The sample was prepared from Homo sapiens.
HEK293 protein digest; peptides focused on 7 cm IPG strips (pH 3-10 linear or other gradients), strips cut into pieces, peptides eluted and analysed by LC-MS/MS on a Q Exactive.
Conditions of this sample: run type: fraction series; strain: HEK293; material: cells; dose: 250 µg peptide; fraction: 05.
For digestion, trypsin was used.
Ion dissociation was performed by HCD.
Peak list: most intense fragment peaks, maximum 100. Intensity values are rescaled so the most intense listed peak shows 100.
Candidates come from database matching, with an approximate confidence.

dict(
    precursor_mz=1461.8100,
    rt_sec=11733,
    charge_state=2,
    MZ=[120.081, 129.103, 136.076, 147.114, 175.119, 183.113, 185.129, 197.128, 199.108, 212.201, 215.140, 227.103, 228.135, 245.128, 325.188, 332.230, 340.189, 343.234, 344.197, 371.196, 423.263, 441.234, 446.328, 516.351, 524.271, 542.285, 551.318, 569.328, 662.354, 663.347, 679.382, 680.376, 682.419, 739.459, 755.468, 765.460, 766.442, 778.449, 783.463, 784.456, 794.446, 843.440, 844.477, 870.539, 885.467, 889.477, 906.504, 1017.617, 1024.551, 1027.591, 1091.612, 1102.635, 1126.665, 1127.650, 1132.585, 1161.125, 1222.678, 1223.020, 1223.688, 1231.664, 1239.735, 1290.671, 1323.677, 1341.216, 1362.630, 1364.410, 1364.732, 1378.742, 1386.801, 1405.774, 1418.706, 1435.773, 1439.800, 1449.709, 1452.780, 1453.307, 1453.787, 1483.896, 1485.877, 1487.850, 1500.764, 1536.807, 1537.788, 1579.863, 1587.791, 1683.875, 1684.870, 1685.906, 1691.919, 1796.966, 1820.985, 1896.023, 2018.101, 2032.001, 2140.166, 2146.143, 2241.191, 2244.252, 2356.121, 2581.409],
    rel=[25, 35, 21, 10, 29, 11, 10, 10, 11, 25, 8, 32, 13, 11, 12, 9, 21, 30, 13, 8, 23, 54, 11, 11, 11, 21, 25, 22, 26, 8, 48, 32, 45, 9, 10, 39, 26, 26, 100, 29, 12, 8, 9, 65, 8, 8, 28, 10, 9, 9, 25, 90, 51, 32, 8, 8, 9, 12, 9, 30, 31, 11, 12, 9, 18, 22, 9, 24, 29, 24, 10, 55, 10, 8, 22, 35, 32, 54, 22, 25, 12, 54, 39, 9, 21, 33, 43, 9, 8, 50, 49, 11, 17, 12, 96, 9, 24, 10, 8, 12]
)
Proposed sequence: KLTPELTPFVLFTGFEPVQVQQYIK
Conf.: 0.99
PTMs: none | Molecular formula: C141H216N30O37 | Calculated mass: 2921.5943 Da | Share of listed intensity explained: 68% | From protein: PAX-interacting protein 1 (PAXIP1, Q6ZW49) | Taxon: Homo sapiens
Peak assignments:
  120.08 Imm-F
  129.10 y1-18
  136.08 Imm-Y
  147.11 y1
  197.13 internal PV
  199.11 internal TP
  215.14 internal LT
  227.10 internal PE
  228.14 internal VQ
  245.13 internal PF
  325.19 internal PVQ
  340.19 internal PEL
  343.23 b3
  344.20 internal PFV
  423.26 y3
  441.23 internal LTPE
  551.32 y4
  569.33 b5
  662.35 y5-17
  679.38 y5
  680.38 internal PVQVQQ
  682.42 b6
  755.47 a7
  765.46 b7-18
  766.44 b7-17
  778.45 y6
  783.46 b7
  889.48 y7-17
  906.50 y7
  1027.59 b9
  1102.64 y9
  1126.67 b10
  1231.66 y10
  1239.74 b11
  1290.67 y22^2+
  1323.68 b23-17^2+
  1341.22 y23^2+
  1378.74 y11
  1386.80 b12
  1418.71 y12-17
  1435.77 y12
  1452.78 prec-18^2+
  1453.31 prec-17^2+
  1487.85 b13
  1536.81 y13
  1683.88 y14
  1684.87 y14 iso1
  1691.92 b15
  1796.97 y15
  1820.99 b16
  1896.02 y16
  2140.17 y18
  2241.19 y19
  2244.25 b20